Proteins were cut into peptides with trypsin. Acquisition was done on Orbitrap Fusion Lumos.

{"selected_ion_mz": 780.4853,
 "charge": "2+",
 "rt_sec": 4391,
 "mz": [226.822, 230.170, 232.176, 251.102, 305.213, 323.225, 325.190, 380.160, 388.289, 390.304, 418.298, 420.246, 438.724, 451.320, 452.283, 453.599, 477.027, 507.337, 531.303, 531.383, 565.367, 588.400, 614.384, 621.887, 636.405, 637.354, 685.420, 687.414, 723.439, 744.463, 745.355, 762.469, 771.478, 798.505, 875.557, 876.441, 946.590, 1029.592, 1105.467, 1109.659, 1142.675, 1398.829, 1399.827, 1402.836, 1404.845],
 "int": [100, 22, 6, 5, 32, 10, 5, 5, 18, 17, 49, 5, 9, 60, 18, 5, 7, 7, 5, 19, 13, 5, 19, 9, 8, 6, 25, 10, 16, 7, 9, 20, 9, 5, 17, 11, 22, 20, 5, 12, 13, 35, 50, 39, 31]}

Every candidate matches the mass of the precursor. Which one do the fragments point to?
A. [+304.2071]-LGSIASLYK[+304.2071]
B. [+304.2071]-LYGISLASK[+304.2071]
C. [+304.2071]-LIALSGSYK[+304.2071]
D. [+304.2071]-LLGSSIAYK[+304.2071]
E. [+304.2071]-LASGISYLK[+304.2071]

Answer: D, [+304.2071]-LLGSSIAYK[+304.2071].

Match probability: 99%
Annotation: 305.213 tag ion, 390.304 a1, 418.298 b1, 451.320 y1, 531.383 b2, 588.400 b3, 614.384 y2, 685.420 y3, 744.463 b5-H2O, 762.469 b5, 771.478 precursor-H2O²⁺, 798.505 y4, 875.557 b6, 946.590 b7, 1029.592 y7, 1109.659 b8, 1142.675 y8